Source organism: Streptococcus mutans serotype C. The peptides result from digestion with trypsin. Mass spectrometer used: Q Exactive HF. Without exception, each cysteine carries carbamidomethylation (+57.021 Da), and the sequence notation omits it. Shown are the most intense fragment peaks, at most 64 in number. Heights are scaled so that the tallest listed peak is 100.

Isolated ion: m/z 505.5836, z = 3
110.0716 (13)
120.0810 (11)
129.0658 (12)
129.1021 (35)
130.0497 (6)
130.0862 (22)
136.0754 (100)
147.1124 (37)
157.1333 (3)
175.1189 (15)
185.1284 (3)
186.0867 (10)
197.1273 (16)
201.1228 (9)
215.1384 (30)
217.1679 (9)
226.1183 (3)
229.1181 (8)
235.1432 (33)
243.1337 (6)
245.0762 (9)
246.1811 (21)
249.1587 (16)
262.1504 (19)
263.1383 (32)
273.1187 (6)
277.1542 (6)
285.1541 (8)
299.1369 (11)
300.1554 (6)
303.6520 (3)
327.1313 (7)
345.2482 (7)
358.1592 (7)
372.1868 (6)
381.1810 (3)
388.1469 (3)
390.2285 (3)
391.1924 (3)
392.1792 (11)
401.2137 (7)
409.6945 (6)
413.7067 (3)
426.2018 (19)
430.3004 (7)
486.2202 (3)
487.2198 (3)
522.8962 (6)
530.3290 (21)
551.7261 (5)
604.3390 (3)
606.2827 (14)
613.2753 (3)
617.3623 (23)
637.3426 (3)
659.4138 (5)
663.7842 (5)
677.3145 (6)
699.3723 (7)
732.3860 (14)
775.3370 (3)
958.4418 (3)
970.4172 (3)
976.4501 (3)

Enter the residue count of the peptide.
Its length is 13 residues.

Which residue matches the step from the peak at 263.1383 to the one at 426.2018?
The observed gap, 163.0635, agrees with the residue mass of tyrosine (Y), 163.0633.

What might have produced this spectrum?
VYYLDEDSGQVVK (confidence 0.99)

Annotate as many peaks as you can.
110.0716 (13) [none]
120.0810 (11) [none]
129.0658 (12) [none]
129.1021 (35) [y1-H2O]
130.0497 (6) [none]
130.0862 (22) [y1-NH3]
136.0754 (100) [imm Y]
147.1124 (37) [y1]
157.1333 (3) [none]
175.1189 (15) [none]
185.1284 (3) [none]
186.0867 (10) [internal-GQ]
197.1273 (16) [none]
201.1228 (9) [internal-LD-CO]
215.1384 (30) [none]
217.1679 (9) [none]
226.1183 (3) [none]
229.1181 (8) [internal-LD]
235.1432 (33) [a2]
243.1337 (6) [none]
245.0762 (9) [internal-DE]
246.1811 (21) [y2]
249.1587 (16) [internal-YL-CO]
262.1504 (19) [none]
263.1383 (32) [b2]
273.1187 (6) [internal-SGQ]
277.1542 (6) [internal-YL]
285.1541 (8) [internal-GQV]
299.1369 (11) [internal-YY-CO]
300.1554 (6) [none]
303.6520 (3) [none]
327.1313 (7) [internal-YY]
345.2482 (7) [y3]
358.1592 (7) [internal-LDE]
372.1868 (6) [internal-SGQV]
381.1810 (3) [none]
388.1469 (3) [internal-DSGQ]
390.2285 (3) [none]
391.1924 (3) [none]
392.1792 (11) [internal-YLD]
401.2137 (7) [none]
409.6945 (6) [none]
413.7067 (3) [none]
426.2018 (19) [b3]
430.3004 (7) [none]
486.2202 (3) [none]
487.2198 (3) [none]
522.8962 (6) [none]
530.3290 (21) [y5]
551.7261 (5) [none]
604.3390 (3) [none]
606.2827 (14) [none]
613.2753 (3) [none]
617.3623 (23) [y6]
637.3426 (3) [none]
659.4138 (5) [none]
663.7842 (5) [none]
677.3145 (6) [none]
699.3723 (7) [none]
732.3860 (14) [y7]
775.3370 (3) [none]
958.4418 (3) [y9-H2O]
970.4172 (3) [none]
976.4501 (3) [y9]

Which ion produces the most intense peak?
The peak at m/z 136.0754 belongs to imm Y, i.e. the immonium ion of tyrosine.